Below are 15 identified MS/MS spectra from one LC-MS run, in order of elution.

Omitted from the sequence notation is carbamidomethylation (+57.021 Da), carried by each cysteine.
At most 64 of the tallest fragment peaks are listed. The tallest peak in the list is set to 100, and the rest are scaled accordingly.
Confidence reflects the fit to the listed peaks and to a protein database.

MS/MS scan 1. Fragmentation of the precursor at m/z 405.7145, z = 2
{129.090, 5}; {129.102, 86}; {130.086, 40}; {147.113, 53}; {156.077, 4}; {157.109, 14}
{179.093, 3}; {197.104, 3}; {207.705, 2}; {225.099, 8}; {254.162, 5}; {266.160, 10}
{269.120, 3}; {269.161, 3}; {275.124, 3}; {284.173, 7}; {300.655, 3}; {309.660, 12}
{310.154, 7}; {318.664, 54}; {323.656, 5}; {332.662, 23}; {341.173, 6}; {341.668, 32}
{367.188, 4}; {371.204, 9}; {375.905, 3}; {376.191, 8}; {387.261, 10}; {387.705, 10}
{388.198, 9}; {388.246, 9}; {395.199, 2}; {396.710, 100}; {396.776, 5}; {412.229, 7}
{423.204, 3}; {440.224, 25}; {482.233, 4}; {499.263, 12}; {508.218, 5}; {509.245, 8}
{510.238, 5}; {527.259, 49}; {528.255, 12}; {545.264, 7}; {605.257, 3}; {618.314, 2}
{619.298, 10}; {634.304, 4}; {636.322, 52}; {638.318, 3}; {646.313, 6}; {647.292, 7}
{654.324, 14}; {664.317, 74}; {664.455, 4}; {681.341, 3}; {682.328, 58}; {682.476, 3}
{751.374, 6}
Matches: {"RPGESHK": "firm, 98%"}
Calculated monoisotopic mass: 809.4144 Da
Neutral mass: 809.414 Da
Peak labels: y(1) (147.113), y(2) (284.173), y(3) (371.204), y(6) (654.324), b(2) (254.162), b(4) (440.224), b(5) (527.259), b(6) (664.317), b(6)++ (332.662), y(1)-H2O (129.102), y(1)-NH3 (130.086), y(2)-H2O (266.160), y(4)-H2O (482.233), b(4)-NH3 (423.204), b(5)-H2O (509.245), b(5)-NH3 (510.238), b(6)-H2O (646.313), b(6)-NH3 (647.292), b(6)-H2O++ (323.656), a(4) (412.229), a(5) (499.263), a(6) (636.322), prec-H2O++ (396.710), internal-SH-CO (197.104), internal-SH (225.099), internal-PGESH (508.218)

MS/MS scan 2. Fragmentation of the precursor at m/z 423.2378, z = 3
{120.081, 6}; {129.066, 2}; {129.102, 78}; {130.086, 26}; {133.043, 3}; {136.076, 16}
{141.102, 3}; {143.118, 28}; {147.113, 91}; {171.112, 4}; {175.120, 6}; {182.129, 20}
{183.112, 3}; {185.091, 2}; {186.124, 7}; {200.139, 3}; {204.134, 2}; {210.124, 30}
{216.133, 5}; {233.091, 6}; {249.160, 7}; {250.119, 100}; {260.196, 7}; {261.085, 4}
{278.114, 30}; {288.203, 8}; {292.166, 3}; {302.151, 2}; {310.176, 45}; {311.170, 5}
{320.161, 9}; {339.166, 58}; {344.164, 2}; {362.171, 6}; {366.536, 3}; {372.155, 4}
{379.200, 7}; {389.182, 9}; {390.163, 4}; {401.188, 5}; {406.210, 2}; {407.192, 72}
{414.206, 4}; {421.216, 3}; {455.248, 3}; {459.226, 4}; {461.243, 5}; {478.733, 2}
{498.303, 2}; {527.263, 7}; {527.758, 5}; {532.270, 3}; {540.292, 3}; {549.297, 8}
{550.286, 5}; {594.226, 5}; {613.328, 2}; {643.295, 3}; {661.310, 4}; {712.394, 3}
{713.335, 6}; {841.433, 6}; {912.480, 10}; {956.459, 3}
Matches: {"AVGKAEVDHTLK": "firm, 99%"}
Calculated monoisotopic mass: 1266.6932 Da
Neutral mass: 1266.692 Da
Peak labels: y(1) (147.113), y(2) (260.196), y(4) (498.303), y(5) (613.328), y(6) (712.394), y(7) (841.433), y(7)++ (421.216), y(8) (912.480), y(10)++ (549.297), y(10)+++ (366.536), b(2) (171.112), y(1)-H2O (129.102), y(1)-NH3 (130.086), y(10)-H2O++ (540.292), b(3)-H2O (210.124), a(2) (143.118), a(3) (200.139)

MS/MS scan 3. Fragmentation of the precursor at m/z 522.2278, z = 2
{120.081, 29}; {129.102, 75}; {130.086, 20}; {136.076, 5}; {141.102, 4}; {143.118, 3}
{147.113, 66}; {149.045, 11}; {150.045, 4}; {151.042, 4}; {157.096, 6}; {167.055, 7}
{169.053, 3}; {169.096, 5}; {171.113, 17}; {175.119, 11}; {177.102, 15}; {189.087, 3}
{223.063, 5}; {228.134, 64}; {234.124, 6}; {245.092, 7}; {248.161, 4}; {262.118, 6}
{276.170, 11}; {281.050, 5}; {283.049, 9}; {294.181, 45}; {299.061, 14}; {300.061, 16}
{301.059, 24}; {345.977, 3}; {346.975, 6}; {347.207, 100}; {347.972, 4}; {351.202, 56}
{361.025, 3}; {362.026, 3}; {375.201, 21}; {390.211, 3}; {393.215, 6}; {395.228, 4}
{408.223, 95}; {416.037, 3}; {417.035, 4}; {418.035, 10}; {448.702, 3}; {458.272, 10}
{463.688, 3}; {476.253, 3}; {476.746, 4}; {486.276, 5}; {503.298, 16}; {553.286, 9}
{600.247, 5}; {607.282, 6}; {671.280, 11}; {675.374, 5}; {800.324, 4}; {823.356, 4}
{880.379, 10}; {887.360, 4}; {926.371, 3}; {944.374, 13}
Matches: {"VGSEADM(+15.99)YR": "good, 90%"}
Calculated monoisotopic mass: 1042.4390 Da
Neutral mass: 1042.441 Da
Peak labels: y(1) (175.119), y(4) (600.247), y(5) (671.280), y(6) (800.324), y(7) (887.360), y(8) (944.374), b(2) (157.096), y(5)-CH4SO (607.282), y(7)-CH4SO (823.356), y(8)-CH4SO (880.379), y(8)-H2O (926.371), y(8)-H2O++ (463.688), a(2) (129.102), imm(Y) (136.076)

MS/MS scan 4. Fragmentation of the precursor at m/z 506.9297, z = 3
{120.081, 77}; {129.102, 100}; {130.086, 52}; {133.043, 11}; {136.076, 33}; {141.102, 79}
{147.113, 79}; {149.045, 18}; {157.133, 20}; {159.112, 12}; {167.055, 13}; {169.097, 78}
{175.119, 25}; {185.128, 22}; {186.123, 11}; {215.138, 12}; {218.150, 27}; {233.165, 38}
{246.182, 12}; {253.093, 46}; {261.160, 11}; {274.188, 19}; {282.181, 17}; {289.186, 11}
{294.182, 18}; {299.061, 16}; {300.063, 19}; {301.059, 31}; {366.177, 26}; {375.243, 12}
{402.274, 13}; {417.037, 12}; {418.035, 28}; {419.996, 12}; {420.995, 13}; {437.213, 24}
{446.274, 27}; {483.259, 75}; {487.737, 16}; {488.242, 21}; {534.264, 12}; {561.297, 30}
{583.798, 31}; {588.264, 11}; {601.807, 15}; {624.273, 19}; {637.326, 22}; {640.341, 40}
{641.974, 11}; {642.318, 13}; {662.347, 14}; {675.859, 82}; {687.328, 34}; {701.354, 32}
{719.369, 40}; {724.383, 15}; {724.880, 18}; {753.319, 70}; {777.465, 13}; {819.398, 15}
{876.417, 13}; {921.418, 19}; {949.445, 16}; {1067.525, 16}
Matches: {"VSGKAEDIGTDALSR": "good, 90%"}
Calculated monoisotopic mass: 1517.7686 Da
Neutral mass: 1517.767 Da
Peak labels: y(1) (175.119), y(4) (446.274), y(5) (561.297), y(6) (662.347), y(7) (719.369), b(7) (687.328), y(7)-H2O (701.354), b(2)-H2O (169.097), a(2) (159.112)

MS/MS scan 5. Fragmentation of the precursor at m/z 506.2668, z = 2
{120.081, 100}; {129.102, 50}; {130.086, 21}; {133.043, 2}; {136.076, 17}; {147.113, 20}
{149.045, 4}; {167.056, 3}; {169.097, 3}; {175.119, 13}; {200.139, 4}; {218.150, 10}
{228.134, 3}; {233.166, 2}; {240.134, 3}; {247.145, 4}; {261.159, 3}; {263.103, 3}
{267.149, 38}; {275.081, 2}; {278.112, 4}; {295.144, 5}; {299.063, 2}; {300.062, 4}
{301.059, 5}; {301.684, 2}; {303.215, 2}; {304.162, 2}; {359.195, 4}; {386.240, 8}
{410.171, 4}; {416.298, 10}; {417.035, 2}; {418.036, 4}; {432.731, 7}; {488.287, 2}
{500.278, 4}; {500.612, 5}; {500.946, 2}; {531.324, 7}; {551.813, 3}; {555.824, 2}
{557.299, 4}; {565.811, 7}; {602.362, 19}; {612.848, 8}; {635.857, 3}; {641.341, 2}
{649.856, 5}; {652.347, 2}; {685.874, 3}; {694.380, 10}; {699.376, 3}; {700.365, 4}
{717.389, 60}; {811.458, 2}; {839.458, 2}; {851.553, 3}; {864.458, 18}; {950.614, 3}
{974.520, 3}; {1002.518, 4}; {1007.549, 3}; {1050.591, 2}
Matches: {"FFDADIKR": "firm, 99%"}
Calculated monoisotopic mass: 1010.5185 Da
Neutral mass: 1010.519 Da
Peak labels: y(1) (175.119), y(2) (303.215), y(3) (416.298), y(4) (531.324), y(5) (602.362), y(5)++ (301.684), y(6) (717.389), y(6)++ (359.195), y(7) (864.458), y(7)++ (432.731), b(2) (295.144), b(3) (410.171), y(6)-H2O (699.376), y(6)-NH3 (700.365), a(2) (267.149), internal-FD (263.103), imm(F) (120.081)

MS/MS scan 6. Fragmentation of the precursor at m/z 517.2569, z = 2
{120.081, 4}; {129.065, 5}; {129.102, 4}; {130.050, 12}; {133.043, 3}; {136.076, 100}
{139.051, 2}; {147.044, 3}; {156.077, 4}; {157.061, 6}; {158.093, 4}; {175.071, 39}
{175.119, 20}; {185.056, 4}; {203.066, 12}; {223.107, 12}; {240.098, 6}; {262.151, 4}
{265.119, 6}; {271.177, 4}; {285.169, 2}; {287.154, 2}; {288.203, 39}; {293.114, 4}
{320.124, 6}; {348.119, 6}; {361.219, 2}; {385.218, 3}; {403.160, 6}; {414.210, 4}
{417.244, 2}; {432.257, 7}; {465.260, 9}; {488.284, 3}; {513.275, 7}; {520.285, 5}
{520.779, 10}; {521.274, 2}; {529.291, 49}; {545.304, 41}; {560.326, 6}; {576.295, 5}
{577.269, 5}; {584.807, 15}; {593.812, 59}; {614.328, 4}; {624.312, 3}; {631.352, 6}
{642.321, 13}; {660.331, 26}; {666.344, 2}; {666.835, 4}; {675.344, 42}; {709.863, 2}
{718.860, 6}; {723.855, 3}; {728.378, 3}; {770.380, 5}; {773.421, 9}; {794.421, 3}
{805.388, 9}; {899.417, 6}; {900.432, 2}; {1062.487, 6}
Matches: {"(-17.03)-QQYAQAVSR": "firm, 99%"}
Calculated monoisotopic mass: 1032.4989 Da
Neutral mass: 1032.499 Da
Peak labels: y(1) (175.119), y(2) (262.151), y(3) (361.219), y(4) (432.257), y(6) (631.352), y(7) (794.421), b(2) (240.098), b(3) (403.160), y(1)-NH3 (158.093), y(6)-NH3 (614.328), imm(Y) (136.076)

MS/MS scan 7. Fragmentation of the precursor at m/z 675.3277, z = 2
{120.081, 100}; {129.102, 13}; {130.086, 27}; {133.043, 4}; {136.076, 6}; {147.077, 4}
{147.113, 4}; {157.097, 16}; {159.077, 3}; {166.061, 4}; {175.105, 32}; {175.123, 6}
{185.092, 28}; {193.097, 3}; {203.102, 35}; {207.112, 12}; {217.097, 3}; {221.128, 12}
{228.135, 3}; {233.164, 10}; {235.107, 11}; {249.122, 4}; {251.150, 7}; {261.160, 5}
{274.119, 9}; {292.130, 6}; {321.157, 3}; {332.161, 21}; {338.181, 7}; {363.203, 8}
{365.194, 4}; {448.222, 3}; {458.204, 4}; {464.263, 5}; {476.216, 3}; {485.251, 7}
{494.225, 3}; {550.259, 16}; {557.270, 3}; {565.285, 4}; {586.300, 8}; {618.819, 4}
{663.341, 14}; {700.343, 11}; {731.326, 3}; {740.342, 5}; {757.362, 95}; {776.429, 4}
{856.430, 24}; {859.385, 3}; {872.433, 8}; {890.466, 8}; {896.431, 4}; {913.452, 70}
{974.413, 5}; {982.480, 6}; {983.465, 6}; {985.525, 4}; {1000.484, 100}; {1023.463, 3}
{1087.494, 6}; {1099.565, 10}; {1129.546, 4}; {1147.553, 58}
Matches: {"TTFSGVGNTFYR": "firm, 99%"}
Calculated monoisotopic mass: 1348.6412 Da
Neutral mass: 1348.641 Da
Peak labels: y(2) (338.181), y(3) (485.251), y(4) (586.300), y(5) (700.343), y(6) (757.362), y(7) (856.430), y(8) (913.452), y(9) (1000.484), y(10) (1147.553), b(2) (203.102), b(5) (494.225), y(2)-NH3 (321.157), y(6)-NH3 (740.342), y(8)-NH3 (896.431), y(8)-H2O++ (448.222), y(9)-H2O (982.480), y(9)-NH3 (983.465), y(10)-H2O (1129.546), b(2)-H2O (185.092), b(3)-H2O (332.161), b(5)-H2O (476.216), internal-GV-CO (129.102), internal-GV (157.097), internal-FS-CO (207.112), internal-FS-H2O (217.097), internal-TF-CO (221.128), internal-FS (235.107), internal-TF (249.122), internal-FSG-H2O (274.119), internal-FSG (292.130), imm(F) (120.081), imm(Y) (136.076)
Probable co-eluting peptide: VSTGKQDFCINLISSNSR (3+), giving y(5) (550.259), y(6) (663.341), y(7) (776.429), y(8) (890.466), b(9) (1023.463)

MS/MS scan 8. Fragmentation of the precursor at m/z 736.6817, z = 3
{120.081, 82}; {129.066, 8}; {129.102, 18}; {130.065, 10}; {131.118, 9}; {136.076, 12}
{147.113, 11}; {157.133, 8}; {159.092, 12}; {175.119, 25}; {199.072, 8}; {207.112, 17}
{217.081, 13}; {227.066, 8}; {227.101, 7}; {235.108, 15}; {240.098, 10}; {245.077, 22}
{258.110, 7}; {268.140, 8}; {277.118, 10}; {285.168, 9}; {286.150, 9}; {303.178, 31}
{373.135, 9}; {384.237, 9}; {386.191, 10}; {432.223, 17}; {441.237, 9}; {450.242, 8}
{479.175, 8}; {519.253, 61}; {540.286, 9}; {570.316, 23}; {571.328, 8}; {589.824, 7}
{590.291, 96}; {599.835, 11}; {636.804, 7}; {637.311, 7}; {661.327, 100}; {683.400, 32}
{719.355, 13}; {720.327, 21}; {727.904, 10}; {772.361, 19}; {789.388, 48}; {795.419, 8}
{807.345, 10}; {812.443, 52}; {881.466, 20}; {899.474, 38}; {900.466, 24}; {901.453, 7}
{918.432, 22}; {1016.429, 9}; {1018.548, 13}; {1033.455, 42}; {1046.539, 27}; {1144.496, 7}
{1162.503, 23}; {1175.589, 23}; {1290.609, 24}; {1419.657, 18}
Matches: {"QRVWLESFEDEQAASEQR": "firm, 98%"}
Calculated monoisotopic mass: 2207.0243 Da
Neutral mass: 2207.023 Da
Peak labels: y(1) (175.119), y(2) (303.178), y(3) (432.223), y(4) (519.253), y(5) (590.291), y(6) (661.327), y(7) (789.388), y(8) (918.432), y(9) (1033.455), y(10) (1162.503), b(2) (285.168), b(3) (384.237), b(4) (570.316), b(5) (683.400), b(6) (812.443), b(7) (899.474), b(7)++ (450.242), b(8) (1046.539), b(9) (1175.589), b(10) (1290.609), b(11) (1419.657), y(2)-NH3 (286.150), y(7)-NH3 (772.361), y(7)-H2O++ (386.191), y(9)-NH3 (1016.429), y(10)-H2O (1144.496), b(2)-NH3 (268.140), b(6)-NH3 (795.419), b(7)-H2O (881.466), b(7)-H2O++ (441.237), b(10)-H2O++ (636.804), a(8) (1018.548), internal-ES-H2O (199.072), internal-SF-CO (207.112), internal-ES (217.081), internal-ED-H2O (227.066), internal-SF (235.108), internal-EQ-H2O (240.098), internal-ED (245.077), internal-EQ (258.110), internal-FE (277.118), internal-DEQ (373.135), internal-SFED (479.175), imm(F) (120.081), imm(W) (159.092), b(10)-H2O++ isotope (637.311)

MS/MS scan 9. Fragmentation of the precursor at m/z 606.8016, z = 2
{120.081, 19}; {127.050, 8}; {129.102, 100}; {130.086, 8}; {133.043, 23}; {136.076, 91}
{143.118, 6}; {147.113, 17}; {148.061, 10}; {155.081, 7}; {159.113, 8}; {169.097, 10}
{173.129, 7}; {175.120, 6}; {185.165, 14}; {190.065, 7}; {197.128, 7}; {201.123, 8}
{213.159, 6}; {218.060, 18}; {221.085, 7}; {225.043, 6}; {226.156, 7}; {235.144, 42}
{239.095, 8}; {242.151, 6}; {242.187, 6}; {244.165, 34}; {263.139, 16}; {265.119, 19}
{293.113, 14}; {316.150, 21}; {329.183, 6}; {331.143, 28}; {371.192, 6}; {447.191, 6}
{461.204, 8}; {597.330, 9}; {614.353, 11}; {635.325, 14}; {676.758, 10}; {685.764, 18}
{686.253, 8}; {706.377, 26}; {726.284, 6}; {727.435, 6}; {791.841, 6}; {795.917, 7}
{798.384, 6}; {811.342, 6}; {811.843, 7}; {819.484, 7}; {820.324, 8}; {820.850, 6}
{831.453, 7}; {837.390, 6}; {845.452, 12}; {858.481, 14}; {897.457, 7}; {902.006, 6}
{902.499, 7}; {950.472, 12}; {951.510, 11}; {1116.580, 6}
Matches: {"VYLDKFMPAE": "firm, 99%"}
Calculated monoisotopic mass: 1211.5896 Da
Neutral mass: 1211.589 Da
Peak labels: y(1) (148.061), y(3) (316.150), y(4) (447.191), y(7) (837.390), y(8) (950.472), b(2) (263.139), b(7) (897.457), a(2) (235.144), imm(F) (120.081), imm(Y) (136.076)

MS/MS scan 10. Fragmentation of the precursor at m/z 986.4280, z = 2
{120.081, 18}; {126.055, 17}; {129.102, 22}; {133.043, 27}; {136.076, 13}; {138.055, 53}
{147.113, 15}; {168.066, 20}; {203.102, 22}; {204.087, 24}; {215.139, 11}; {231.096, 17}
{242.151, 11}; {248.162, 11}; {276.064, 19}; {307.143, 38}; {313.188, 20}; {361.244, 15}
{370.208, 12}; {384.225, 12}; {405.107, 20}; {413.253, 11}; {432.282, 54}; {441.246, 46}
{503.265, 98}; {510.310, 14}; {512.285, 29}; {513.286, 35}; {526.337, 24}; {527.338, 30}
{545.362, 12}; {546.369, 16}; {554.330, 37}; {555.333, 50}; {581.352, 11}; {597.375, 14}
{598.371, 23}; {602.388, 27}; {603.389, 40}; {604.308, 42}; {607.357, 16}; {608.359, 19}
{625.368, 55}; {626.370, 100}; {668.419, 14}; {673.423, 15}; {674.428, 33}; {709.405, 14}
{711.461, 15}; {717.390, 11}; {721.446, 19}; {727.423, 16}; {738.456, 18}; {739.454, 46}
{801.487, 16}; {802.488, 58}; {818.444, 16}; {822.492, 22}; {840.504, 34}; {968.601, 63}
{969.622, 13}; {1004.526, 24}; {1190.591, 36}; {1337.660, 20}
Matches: {"TECDEFGEWTITPVCK": "firm, 99%"}
Calculated monoisotopic mass: 1970.8390 Da
Neutral mass: 1970.841 Da
Peak labels: y(1) (147.113), y(2) (307.143), y(4) (503.265), y(5) (604.308), y(6) (717.390), y(7) (818.444), y(8) (1004.526), y(10) (1190.591), y(11) (1337.660), b(2) (231.096), y(1)-H2O (129.102), a(2) (203.102), internal-ECD (405.107), imm(F) (120.081), imm(C(cam)) (133.043)

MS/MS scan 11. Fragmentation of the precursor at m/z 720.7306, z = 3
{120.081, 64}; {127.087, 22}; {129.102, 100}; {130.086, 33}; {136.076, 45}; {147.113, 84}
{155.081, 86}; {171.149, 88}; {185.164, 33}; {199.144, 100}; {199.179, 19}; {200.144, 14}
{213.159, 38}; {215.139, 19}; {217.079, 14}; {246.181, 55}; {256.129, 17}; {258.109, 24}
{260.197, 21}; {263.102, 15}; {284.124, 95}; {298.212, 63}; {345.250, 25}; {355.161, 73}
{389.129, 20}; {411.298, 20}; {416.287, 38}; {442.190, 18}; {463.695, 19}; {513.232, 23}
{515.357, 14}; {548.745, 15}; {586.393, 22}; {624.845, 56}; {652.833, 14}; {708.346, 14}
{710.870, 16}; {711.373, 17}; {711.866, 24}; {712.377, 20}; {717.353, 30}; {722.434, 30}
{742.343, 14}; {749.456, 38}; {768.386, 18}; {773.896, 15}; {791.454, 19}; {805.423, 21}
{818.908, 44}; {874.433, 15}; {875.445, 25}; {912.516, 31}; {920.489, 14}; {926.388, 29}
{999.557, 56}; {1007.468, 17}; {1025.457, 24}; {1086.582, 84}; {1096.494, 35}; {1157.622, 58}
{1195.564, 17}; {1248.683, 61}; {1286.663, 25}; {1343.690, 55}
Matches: {"VVVLITDGDPSDIDKYGIIK": "good, 90%"}
Calculated monoisotopic mass: 2159.1726 Da
Neutral mass: 2159.170 Da
Peak labels: y(1) (147.113), y(2) (260.197), y(11) (1248.683), y(11)++ (624.845), y(13)++ (710.870), y(14)++ (768.386), y(15)++ (818.908), y(16)++ (875.445), b(2) (199.144), b(3) (298.212), b(4) (411.298), y(1)-H2O (129.102), y(1)-NH3 (130.086), a(2) (171.149), internal-TDGD (389.129), imm(Y) (136.076), y(13)++ isotope (711.373)

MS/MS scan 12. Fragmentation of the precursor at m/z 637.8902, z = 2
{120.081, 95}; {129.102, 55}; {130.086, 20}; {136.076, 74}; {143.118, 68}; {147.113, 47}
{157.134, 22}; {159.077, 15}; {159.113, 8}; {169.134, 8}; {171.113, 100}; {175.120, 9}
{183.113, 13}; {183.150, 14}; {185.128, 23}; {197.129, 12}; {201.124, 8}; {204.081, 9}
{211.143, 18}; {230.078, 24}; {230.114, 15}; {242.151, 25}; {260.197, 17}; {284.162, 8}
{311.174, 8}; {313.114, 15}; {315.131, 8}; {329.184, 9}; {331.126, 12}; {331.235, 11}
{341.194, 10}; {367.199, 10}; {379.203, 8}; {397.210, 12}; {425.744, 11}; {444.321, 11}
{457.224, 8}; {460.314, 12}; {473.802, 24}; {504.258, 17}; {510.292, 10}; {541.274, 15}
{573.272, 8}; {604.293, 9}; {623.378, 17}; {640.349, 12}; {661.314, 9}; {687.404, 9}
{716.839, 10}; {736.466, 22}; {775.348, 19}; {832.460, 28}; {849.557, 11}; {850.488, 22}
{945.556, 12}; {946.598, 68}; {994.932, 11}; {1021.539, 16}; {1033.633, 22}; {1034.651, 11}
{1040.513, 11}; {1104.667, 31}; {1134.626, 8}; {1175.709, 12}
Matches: {"VAASPLLYSLIK": "firm, 99%"}
Calculated monoisotopic mass: 1273.7646 Da
Neutral mass: 1273.766 Da
Peak labels: y(1) (147.113), y(2) (260.197), y(4) (460.314), y(5) (623.378), y(6) (736.466), y(7) (849.557), y(8) (946.598), y(8)++ (473.802), y(9) (1033.633), y(10) (1104.667), y(11) (1175.709), b(2) (171.113), b(3) (242.151), b(4) (329.184), y(1)-H2O (129.102), y(1)-NH3 (130.086), b(4)-H2O (311.174), a(2) (143.118), internal-AS (159.077), internal-SL-H2O (183.113), internal-PL-CO (183.150), internal-SL (201.124), internal-PL (211.143), internal-AAS (230.114), imm(Y) (136.076)

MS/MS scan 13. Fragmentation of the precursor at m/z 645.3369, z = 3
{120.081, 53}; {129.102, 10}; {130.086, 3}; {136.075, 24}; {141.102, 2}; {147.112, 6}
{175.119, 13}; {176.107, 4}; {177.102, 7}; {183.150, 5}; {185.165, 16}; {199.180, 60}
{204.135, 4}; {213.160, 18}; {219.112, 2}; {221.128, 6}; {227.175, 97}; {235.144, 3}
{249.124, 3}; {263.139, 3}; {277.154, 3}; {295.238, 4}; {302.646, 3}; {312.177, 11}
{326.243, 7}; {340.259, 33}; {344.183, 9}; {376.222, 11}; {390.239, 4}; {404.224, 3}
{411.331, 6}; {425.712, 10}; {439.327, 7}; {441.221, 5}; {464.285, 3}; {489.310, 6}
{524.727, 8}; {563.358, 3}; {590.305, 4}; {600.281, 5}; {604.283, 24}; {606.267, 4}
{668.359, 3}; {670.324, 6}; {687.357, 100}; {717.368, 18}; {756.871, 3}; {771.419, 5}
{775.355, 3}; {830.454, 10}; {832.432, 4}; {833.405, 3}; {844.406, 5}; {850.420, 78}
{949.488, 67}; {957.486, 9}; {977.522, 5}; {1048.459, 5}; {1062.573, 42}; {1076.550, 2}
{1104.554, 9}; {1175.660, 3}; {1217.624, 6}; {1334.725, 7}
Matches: {"FTVDHPFLFLIYEHR": "firm, 99%"}
Calculated monoisotopic mass: 1932.9887 Da
Neutral mass: 1932.989 Da
Peak labels: y(1) (175.119), y(2) (312.177), y(3) (441.221), y(4) (604.283), y(4)++ (302.646), y(5) (717.368), y(6) (830.454), y(7) (977.522), y(10) (1334.725), b(2) (249.124), b(5) (600.281), b(7) (844.406), b(8) (957.486), b(9) (1104.554), a(2) (221.128), internal-LIY (390.239), imm(F) (120.081), imm(Y) (136.075)
Probable co-eluting peptide: LLIVYPWTQR (2+), giving b(2) (227.175), b(3) (340.259), y(3) (404.224), b(4) (439.327), y(4) (590.305), y(5) (687.357), y(6) (850.420), y(7) (949.488), y(8) (1062.573), y(9) (1175.660)

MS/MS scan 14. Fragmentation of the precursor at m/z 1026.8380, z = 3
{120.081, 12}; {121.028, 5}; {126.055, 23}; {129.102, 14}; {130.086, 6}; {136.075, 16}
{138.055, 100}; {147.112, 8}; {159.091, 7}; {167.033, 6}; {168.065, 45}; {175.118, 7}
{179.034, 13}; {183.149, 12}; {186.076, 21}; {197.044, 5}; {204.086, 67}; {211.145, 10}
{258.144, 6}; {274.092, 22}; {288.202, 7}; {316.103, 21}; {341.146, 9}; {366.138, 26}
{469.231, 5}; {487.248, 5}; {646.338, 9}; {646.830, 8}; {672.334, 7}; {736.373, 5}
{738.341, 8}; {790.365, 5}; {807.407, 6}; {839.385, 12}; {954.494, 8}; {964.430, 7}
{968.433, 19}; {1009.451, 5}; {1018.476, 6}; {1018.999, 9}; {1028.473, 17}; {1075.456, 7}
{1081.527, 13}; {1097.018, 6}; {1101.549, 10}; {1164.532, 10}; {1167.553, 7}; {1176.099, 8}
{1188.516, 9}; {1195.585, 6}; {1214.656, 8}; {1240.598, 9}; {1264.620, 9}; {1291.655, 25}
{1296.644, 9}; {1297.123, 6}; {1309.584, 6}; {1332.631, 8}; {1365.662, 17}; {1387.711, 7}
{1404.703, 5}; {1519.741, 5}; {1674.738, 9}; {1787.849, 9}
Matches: {"SGISAAIDTTYDHNLDIPLIETSSQASMK": "good, 90%"}
Calculated monoisotopic mass: 3077.4863 Da
Neutral mass: 3077.492 Da
Peak labels: y(1) (147.112), y(7) (738.341), y(8) (839.385), y(9) (968.433), y(10) (1081.527), y(12) (1291.655), y(12)++ (646.338), y(14) (1519.741), y(23)++ (1296.644), b(3) (258.144), b(6) (487.248), b(13) (1332.631), b(16) (1674.738), b(17) (1787.849), y(1)-H2O (129.102), y(1)-NH3 (130.086), y(13)-NH3 (1387.711), imm(Y) (136.075)

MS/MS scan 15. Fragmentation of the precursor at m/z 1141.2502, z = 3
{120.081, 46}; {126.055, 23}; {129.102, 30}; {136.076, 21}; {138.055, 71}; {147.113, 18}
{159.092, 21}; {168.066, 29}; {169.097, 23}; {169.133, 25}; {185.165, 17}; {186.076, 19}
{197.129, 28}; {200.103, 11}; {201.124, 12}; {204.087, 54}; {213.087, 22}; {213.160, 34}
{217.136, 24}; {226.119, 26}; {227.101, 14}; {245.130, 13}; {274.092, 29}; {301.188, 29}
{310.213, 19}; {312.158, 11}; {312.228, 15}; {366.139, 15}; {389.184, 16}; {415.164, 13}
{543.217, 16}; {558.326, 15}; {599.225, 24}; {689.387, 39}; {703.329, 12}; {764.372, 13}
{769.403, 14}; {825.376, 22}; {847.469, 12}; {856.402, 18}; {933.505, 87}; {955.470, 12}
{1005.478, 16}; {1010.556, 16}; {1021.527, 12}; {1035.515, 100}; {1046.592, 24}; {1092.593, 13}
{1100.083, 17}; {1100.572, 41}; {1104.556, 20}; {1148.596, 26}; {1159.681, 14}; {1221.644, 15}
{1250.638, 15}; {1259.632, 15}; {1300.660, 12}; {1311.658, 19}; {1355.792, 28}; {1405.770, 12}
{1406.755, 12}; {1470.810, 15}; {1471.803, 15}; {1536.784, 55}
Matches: {"VLVLNNDIEIAQFQSNSPQYLPISEEFWK": "good, 90%"}
Calculated monoisotopic mass: 3420.7242 Da
Neutral mass: 3420.729 Da
Peak labels: y(1) (147.113), y(6) (825.376), y(8) (1035.515), y(9) (1148.596), y(10) (1311.658), y(12) (1536.784), b(2) (213.160), b(3) (312.228), b(9) (1010.556), y(1)-H2O (129.102), a(2) (185.165), internal-PQY (389.184), internal-PISEEF (703.329), imm(F) (120.081), imm(Y) (136.076), imm(W) (159.092)

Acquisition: The sample material stems from Dicentrarchus labrax. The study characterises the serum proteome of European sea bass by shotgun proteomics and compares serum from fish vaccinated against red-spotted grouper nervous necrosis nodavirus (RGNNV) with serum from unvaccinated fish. Experimental condition: material: blood serum. Digestion protease: trypsin. Acquired on Orbitrap Exploris 480.